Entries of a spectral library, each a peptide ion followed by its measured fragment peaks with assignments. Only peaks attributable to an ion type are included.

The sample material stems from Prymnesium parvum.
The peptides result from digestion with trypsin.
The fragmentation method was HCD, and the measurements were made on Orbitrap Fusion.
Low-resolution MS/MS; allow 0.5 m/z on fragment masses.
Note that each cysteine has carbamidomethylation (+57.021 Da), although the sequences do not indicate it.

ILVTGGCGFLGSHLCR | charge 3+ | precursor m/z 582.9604
175.10/18 "y1",
199.19/100 "a2",
227.16/88 "b2",
326.25/7 "b3",
335.19/17 "y2",
448.16/14 "y3",
585.26/13 "y4",
603.76/8 "y10++",
632.25/7 "y11++",
660.76/19 "y12++",
672.28/14 "y5",
711.37/26 "y13++ or y6-H2O",
729.40/69 "y6",
730.35/19 "y6 isotope",
760.81/12 "y14++",
842.44/34 "y7",
989.48/8 "y8",
1046.57/31 "y9",
1047.49/13 "y9 isotope",
1263.66/7 "y11",
1320.68/10 "y12"
How sure: 99%

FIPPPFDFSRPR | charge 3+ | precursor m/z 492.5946
158.13/19 "y1-NH3",
175.10/15 "y1",
233.11/55 "a2",
261.15/13 "b2",
272.14/13 "y2",
331.83/28 "y5++",
462.80/14 "y7++",
498.31/11 "y4-NH3",
511.31/85 "y8++",
559.86/100 "y9++",
608.33/31 "y10++",
662.41/13 "y5",
1021.50/15 "y8"
How sure: 99%

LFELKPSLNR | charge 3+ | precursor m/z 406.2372
120.16/69 "imm(F)",
145.11/6 "y2++",
175.18/15 "y1",
233.23/19 "a2",
289.10/4 "y2",
357.74/5 "y6++",
489.26/6 "y4",
568.36/6 "y5-H2O",
586.36/100 "y5",
714.47/14 "y6",
827.61/8 "y7"
How sure: 99%

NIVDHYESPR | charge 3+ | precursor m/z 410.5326
110.21/38 "imm(H)",
136.09/34 "imm(Y)",
175.09/72 "y1",
200.13/66 "a2",
255.23/29 "y2-NH3",
272.18/45 "y2",
359.19/41 "y3",
394.67/34 "y6++",
452.15/23 "y7++",
488.31/61 "y4",
651.32/100 "y5"
How sure: 99%